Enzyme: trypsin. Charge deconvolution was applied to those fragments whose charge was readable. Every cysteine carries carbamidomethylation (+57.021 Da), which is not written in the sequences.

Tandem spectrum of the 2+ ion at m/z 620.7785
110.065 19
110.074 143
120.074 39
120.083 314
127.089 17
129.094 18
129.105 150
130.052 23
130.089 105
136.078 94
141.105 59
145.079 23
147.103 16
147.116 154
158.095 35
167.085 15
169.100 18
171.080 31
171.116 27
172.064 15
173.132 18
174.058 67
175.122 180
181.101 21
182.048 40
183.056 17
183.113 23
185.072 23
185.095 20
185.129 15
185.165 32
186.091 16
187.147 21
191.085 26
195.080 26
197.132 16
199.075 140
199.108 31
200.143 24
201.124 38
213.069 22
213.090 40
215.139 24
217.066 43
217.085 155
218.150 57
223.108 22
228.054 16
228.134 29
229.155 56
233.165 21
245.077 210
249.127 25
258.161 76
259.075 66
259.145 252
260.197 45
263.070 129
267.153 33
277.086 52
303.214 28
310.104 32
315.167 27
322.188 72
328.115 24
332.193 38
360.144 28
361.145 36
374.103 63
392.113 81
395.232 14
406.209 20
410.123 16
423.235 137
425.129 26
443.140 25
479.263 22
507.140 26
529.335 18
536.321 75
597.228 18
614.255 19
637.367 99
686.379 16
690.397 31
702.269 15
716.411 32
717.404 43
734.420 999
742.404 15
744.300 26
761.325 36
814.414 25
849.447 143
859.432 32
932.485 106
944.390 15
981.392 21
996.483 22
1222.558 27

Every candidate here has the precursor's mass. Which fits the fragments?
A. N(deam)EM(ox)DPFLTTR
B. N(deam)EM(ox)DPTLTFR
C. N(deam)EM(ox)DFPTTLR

N(deam)EM(ox)DPTLTFR, listed as B. Matched b and y ions stand at 8 for A, 10 for B and 7 for C.

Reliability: 0.98
Peaks accounted for:
| m/z | ion |
|---|---|
| 120.08 | immonium F |
| 199.11 | internal PT |
| 215.14 | internal TL |
| 217.09 | a2 |
| 228.05 | b2-NH3 |
| 245.08 | b2 |
| 259.08 | internal EM(ox)-H2O |
| 263.07 | internal M(ox)D |
| 277.09 | internal EM(ox) |
| 322.19 | y2 |
| 328.12 | b3-CH4SO |
| 374.10 | b3-H2O |
| 392.11 | b3 |
| 406.21 | y3-NH3 |
| 423.24 | y3 |
| 443.14 | b4-CH4SO |
| 507.14 | b4 |
| 536.32 | y4 |
| 637.37 | y5 |
| 716.41 | y6-H2O |
| 734.42 | y6 |
| 849.45 | y7 |
| 932.49 | y8-CH4SO |
| 996.48 | y8 |